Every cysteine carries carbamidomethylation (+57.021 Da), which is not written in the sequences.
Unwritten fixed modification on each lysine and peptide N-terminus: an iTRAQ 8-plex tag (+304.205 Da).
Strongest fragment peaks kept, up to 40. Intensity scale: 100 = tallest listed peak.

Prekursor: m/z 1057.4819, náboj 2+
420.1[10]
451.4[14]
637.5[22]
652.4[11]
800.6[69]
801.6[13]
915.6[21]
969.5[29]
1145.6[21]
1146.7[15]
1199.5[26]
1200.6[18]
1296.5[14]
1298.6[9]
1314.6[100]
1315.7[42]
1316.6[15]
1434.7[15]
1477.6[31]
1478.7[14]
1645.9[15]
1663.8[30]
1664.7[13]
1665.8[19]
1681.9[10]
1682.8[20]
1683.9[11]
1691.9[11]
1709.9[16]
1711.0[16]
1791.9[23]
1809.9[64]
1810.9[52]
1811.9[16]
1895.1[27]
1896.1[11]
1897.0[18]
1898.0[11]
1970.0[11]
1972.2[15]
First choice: TCNCETEDYGEK (high, 99%)
Mods: only the fixed ones; Chemical formula: C72[13C]14H136N22[15N]2O33S2; Precursor error: -2.9 ppm; Bond coverage: 6 of 11; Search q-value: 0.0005; Residues the ladder does not order: T1-N3, C4-E5, T6-E7, G10-E11
Annotated peaks:
* 451.4 = y1+
* 637.5 = y3+
* 652.4 = a3+
* 800.6 = y4+
* 801.6 = y4+ isotope
* 915.6 = y5+
* 969.5 = b5+
* 1145.6 = y7+
* 1146.7 = y7+ isotope
* 1199.5 = b7+
* 1200.6 = b7+ isotope
* 1296.5 = b8-H2O+
* 1314.6 = b8+
* 1315.7 = b8+ isotope
* 1434.7 = y9+
* 1477.6 = b9+
* 1478.7 = b9+ isotope
* 1645.9 = b11-H2O+
* 1663.8 = b11+
* 1664.7 = b11+ isotope
* 1691.9 = y11-NH3+

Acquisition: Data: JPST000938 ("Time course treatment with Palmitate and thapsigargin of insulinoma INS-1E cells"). Sample source (organism): Rattus rattus. Sample details: material: INS-1E insulinoma cells; strain: INS-1E. The digest was prepared with trypsin. The instrument in this experiment was LTQ Orbitrap Velos; ions were fragmented by CID. The fragment scans are low resolution (about ±0.5 m/z).